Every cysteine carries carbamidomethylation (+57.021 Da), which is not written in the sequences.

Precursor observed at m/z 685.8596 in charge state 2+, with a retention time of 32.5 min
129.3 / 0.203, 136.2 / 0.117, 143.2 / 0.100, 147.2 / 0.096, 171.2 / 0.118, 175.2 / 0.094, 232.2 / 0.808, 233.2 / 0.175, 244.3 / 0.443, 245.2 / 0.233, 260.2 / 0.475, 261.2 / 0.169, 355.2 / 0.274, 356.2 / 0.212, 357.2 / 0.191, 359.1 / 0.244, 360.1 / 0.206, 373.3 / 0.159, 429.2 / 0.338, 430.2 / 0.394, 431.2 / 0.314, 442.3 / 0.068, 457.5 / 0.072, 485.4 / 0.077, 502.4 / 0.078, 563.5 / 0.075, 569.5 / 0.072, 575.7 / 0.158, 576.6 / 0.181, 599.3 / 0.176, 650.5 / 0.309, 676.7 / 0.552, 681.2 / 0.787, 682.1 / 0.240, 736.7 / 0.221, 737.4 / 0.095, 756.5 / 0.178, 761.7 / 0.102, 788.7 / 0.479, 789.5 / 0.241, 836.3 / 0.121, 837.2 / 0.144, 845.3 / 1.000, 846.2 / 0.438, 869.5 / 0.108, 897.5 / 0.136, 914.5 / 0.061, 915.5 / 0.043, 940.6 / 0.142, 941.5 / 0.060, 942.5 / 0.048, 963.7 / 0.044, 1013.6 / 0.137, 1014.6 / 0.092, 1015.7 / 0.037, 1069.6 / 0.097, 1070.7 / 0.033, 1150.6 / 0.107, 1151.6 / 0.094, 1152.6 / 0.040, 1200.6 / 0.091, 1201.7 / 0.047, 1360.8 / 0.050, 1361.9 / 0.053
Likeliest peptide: AVMEALGSHLTNK (99%)
Modified residues: none
Error: +1.6 ppm
Bonds covered: 7 of 12
Observed mass: 1369.705 Da
Assigned peaks: 147.2: y1, 756.5: y7, 869.5: y8, 940.6: y9, 1069.6: y10, 1200.6: y11, 650.5: y12++, 171.2: b2, 502.4: b5, 457.5: y4-H2O, 143.2: a2, 676.7: precursor-H2O++, 941.5: y9 13C, 1070.7: y10 13C, 1201.7: y11 13C

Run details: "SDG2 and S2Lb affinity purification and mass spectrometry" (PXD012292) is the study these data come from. Sampled organism(s): Arabidopsis thaliana. Experimental condition: material: seedlings; time: 10 days old. Digest: trypsin. Spectra from Orbitrap Fusion. Fragments were measured at unit resolution, so match them within 0.5 m/z.